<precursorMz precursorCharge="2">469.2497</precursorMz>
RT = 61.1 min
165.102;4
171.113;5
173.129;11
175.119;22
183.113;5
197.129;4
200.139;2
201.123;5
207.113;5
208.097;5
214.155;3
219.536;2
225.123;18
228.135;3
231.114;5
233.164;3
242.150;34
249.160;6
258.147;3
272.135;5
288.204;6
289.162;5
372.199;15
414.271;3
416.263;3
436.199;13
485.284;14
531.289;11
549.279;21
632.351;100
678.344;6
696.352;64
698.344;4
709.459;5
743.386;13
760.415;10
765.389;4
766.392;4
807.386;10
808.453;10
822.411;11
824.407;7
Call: LQFLM(+15.99)NR
Conf.: 0.99
Mods: oxidation on M5
Monoisotopic mass: 936.4851 Da
Matched intensity: 70%
Backbone bonds with an ion: 6 of 6
Observed mass: 936.485 Da
Fragment matches: 175.119 is y(1), 214.155 is a(2), 225.123 is b(2)-17, 242.150 is b(2), 272.135 is y(2)-17, 289.162 is y(2), 372.199 is y(3)-64, 436.199 is y(3), 485.284 is y(4)-64, 549.279 is y(4), 632.351 is y(5)-64, 696.352 is y(5), 760.415 is y(6)-64, 807.386 is y(6)-17, 824.407 is y(6)

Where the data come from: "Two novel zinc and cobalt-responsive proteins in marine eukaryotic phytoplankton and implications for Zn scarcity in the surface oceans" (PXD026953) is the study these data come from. Conditions of this sample: organism: Thalassiosira pseudonana; strain: CCMP1335; material: whole cells; treatment: cobalt added (no zinc); time: log phase; medium: EDTA-buffered trace metal seawater medium. Peptides were generated by digestion with trypsin. Instrument used: Q Exactive.